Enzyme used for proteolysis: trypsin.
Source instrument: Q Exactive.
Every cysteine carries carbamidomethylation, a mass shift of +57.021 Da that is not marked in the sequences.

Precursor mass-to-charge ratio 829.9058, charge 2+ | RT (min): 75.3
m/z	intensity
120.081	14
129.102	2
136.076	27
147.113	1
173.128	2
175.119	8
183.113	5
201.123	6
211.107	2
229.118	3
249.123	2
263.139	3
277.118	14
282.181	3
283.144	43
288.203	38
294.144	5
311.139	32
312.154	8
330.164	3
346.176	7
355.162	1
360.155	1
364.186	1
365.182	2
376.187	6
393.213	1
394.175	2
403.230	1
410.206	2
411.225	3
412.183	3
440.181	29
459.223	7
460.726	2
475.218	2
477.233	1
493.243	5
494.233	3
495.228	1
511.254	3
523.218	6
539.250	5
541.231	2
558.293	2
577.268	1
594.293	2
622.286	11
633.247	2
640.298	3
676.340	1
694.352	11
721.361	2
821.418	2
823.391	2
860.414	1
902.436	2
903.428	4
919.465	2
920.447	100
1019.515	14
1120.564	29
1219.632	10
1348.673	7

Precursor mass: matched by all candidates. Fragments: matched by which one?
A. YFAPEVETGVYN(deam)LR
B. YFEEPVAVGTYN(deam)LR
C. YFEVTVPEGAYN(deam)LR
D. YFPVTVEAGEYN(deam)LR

YFEVTVPEGAYN(deam)LR (C). How many b and y ions does each candidate match? 5 for A, 7 for B, 15 for C and 6 for D.

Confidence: very high
Marked peaks:
m/z 920.447: y_8
m/z 283.144: a_2
m/z 288.203: y_2
m/z 311.139: b_2
m/z 440.181: b_3
m/z 1120.564: y_10
m/z 136.076: Y immonium
m/z 1019.515: y_9
m/z 277.118: internal-FE
m/z 120.081: F immonium
m/z 622.286: b_5-H2O
m/z 694.352: y_6
m/z 1219.632: y_11
m/z 312.154: internal-EVT-H2O
m/z 175.119: y_1
m/z 1348.673: y_12
m/z 201.123: internal-VT
m/z 376.187: internal-FEV
m/z 539.250: b_4
m/z 183.113: internal-VT-H2O
m/z 903.428: y_8-NH3
m/z 640.298: b_5
m/z 330.164: internal-EVT
m/z 229.118: internal-EV
m/z 511.254: a_4
m/z 412.183: a_3
m/z 721.361: b_6-H2O
m/z 902.436: y_8-H2O
m/z 249.123: internal-FE-CO
m/z 633.247: internal-PEGAYN(deam)
m/z 173.128: internal-VT-CO
m/z 211.107: internal-EV-H2O
m/z 823.391: y_7
m/z 460.726: y_8++
m/z 477.233: internal-FEVT
m/z 355.162: internal-PEGA
m/z 403.230: y_3